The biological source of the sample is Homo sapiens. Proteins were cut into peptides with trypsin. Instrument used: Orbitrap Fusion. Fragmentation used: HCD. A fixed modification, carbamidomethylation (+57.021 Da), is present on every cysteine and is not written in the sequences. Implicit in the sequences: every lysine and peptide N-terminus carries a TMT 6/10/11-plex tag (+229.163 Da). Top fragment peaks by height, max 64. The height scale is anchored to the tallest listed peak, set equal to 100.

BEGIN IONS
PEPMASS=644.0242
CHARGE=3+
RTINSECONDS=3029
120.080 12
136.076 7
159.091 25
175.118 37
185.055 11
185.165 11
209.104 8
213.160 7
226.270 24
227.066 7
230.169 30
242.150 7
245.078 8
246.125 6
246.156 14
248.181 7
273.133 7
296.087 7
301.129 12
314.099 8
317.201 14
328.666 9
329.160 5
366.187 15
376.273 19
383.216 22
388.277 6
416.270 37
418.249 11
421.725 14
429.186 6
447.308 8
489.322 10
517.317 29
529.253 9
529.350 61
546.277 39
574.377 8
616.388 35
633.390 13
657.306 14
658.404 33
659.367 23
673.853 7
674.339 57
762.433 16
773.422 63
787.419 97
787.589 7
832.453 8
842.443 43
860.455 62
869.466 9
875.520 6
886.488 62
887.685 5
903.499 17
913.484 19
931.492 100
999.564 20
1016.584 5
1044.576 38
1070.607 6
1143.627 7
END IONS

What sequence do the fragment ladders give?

Precursor neutral mass is 1929.051 Da (m/z 644.0242, charge state 3+).

y series (read from the C-terminus; start 19.018, water plus a proton):
y1 175.118: +156.100 = R
y2 246.156: +71.038 = A
y3 383.216: +137.060 = H
y4 546.277: +163.061 = Y
y5 674.339: +128.062 = Q
y6 787.419: +113.080 = L/I
y7 886.488: +99.069 = V
y8 999.564: +113.076 = L/I
y9 1070.607: +71.043 = A
Delta (MH+ - last y): 859.45 = a gap, left open

Beginning at a proton (1.007), read the b ions from the N-terminus:
b1 317.201: +316.194 = S with the terminal +229.16
b2 416.270: +99.069 = V
b3 529.350: +113.080 = L/I
b5 773.422: +244.072 = a gap (could be D + E, or M(+15.99) + P, in either order)
b6 860.455: +87.033 = S
b7 931.492: +71.037 = A
b8 1044.576: +113.084 = L/I

The steps fix SVL<gap 244.072>SALVLQYHAR, where a mass stands for residues that they leave open. Read L as L or I.

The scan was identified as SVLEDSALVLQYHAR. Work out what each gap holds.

ED weighs 244.070, for the gap of 244.072.
Calculated mass 1929.052 Da; observed 1929.051 Da.

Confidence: very strong, 99%
Peaks accounted for: b7 at 931.492, y6 at 787.419, b5 at 773.422, b6 at 860.455, y7 at 886.488, b3 at 529.350, y5 at 674.339, b6-H2O at 842.443, y4 at 546.277, b8 at 1044.576, b2 at 416.270, y1 at 175.118, cleaved tag at 230.169, y3 at 383.216, y8 at 999.564, b7-H2O at 913.484, a7 at 903.499, y3-NH3 at 366.187, y2 at 246.156, b1 at 317.201, y5-NH3 at 657.306, YH internal at 301.129, VL-CO internal at 185.165, y7-NH3 at 869.466, y4-NH3 at 529.253, HA internal at 209.104, ED internal at 245.078, LQ internal at 242.150, ED-H2O internal at 227.066, VL internal at 213.160, immonium Y at 136.076, YH-CO internal at 273.133, y9 at 1070.607, a2 at 388.277, QYH internal at 429.186, y5-NH3++ at 329.160, a8 at 1016.584